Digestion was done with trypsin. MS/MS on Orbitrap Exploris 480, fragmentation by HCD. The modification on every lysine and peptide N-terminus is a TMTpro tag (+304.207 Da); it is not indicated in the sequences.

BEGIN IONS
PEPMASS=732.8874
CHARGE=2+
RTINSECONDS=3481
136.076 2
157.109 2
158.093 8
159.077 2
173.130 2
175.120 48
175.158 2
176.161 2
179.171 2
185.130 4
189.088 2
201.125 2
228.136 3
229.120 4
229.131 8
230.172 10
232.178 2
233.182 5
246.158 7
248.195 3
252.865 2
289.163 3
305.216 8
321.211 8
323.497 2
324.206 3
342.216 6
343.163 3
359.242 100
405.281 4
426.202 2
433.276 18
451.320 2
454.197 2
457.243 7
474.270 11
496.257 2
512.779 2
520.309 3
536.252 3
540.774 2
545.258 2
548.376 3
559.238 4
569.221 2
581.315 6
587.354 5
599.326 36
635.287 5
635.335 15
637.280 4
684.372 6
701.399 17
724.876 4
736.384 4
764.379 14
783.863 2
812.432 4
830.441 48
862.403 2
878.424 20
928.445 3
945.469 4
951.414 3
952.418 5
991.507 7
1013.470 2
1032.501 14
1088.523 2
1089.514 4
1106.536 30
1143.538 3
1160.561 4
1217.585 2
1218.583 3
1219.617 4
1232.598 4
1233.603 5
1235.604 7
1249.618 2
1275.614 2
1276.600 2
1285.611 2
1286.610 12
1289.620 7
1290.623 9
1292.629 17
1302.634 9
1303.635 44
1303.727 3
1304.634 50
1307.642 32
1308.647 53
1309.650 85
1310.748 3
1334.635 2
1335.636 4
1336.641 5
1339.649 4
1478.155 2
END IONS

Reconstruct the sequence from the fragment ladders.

From precursor m/z 732.8874 and charge 2+, the neutral mass comes to 1463.760 Da.

y series, C-terminal residue first, counted from water plus a proton (19.018):
y1 175.120: +156.102 = R
y2 246.158: +71.038 = A
y3 359.242: +113.084 = L/I
y4 474.270: +115.028 = D
y5 587.354: +113.084 = L/I
y6 701.399: +114.045 = N
y7 830.441: +129.042 = E
y8 945.469: +115.028 = D
y9 1032.501: +87.032 = S
MH+ exceeds the last y ion by 432.27, corresponding to Q with the terminal +304.21

Series: b; read from: N-terminus; start: a proton (1.007):
b1 433.276: +432.269 = Q with the terminal +304.21
b2 520.309: +87.033 = S
b3 635.335: +115.026 = D
b4 764.379: +129.044 = E
b5 878.424: +114.045 = N
b6 991.507: +113.083 = L/I
b7 1106.536: +115.029 = D
b8 1219.617: +113.081 = L/I
Step from the final b ion to the whole peptide (MH+ - H2O): 227.14 = a gap that may be A + R, or L/I + N, or Q + V (this step gives no order)

Matched to QSDENLDLAR, 1463.754 Da calc. These steps cannot tell L from I.

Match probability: 99%
Ions assigned:
- y1, 175.120
- y2, 246.158
- y3, 359.242
- y4, 474.270
- y5, 587.354
- y6, 701.399
- y7, 830.441
- y8, 945.469
- y9, 1032.501
- b1, 433.276
- b2, 520.309
- b3, 635.335
- b4, 764.379
- b5, 878.424
- b6, 991.507
- b7, 1106.536
- b8, 1219.617
- y1-18, 157.109
- y1-17, 158.093
- y2-17, 229.131
- y3-17, 342.216
- y4-17, 457.243
- y6-17, 684.372
- y7-18, 812.432
- y8-17, 928.445
- b7-18, 1088.523
- b7-17, 1089.514
- a1, 405.281
- a4, 736.384
- int. LA, 185.130
- int. LD-28, 201.125
- int. NL, 228.136
- int. LD, 229.120
- int. NLD, 343.163
- whole tag, 305.216